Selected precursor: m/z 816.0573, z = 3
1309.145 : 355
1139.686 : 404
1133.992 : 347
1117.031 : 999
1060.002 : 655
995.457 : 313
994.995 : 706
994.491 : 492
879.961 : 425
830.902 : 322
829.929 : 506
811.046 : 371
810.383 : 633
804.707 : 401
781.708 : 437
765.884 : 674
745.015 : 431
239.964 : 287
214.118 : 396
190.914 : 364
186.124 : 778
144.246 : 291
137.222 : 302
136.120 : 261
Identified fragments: 765.884 y(14)^2, 829.929 y(15)^2 +K, 994.491 y(18)^2 +DDV, 1060.002 y(19)^2 +M, 1117.031 y(20)^2 +N, 214.118 b(2) +NV, 186.124 a(2), 810.383 p-NH3^3, 994.995 y(18)^2 M+1
Best match: NVNMDDVKTNESEIEGRPTAAR (60%)

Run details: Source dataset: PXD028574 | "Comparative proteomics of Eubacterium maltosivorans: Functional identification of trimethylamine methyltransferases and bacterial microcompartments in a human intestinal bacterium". Derived from Eubacterium maltosivorans. For digestion, trypsin was used. Mass spectrometer Orbitrap Exploris 480, fragmentation HCD.